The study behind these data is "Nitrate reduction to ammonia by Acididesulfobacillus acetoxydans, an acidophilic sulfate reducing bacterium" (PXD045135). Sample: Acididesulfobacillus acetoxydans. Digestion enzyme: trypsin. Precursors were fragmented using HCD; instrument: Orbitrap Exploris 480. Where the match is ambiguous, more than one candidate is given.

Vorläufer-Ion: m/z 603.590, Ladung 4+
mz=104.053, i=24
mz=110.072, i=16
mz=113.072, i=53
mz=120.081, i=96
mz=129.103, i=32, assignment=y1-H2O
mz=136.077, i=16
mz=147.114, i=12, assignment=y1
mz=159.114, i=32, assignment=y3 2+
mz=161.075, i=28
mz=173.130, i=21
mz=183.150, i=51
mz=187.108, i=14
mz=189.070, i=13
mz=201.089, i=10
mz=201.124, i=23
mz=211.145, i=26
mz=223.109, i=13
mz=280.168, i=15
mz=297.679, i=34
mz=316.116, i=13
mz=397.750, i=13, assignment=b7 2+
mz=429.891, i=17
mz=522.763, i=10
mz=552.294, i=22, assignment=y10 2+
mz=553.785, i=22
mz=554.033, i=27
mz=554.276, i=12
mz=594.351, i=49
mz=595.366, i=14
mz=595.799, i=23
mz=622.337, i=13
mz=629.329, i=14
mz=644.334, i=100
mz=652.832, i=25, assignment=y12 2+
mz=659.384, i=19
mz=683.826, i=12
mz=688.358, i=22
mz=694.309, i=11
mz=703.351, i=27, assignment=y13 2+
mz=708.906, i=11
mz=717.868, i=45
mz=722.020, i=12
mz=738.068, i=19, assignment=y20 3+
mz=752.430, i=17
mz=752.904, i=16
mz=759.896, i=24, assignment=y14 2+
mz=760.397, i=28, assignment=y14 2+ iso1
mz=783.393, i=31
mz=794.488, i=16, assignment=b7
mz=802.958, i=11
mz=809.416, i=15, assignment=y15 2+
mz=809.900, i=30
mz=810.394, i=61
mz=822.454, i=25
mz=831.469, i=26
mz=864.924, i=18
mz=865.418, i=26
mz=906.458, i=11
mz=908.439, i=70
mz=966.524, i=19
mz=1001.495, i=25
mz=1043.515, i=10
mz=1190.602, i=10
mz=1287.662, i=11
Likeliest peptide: AKERPLVVLTSNGERELSDGLK
Match probability: 90%
Molecular formula: C103H179N31O35
Protein: ATPase associated with various cellular activities AAA 5 (DEACI_0222, A0A8S0X701)
Precursor neutral mass: 2410.331 Da
Order not shown by the fragments: A1-K2, E3-V7, S11-N12, G13-D19, G20-L21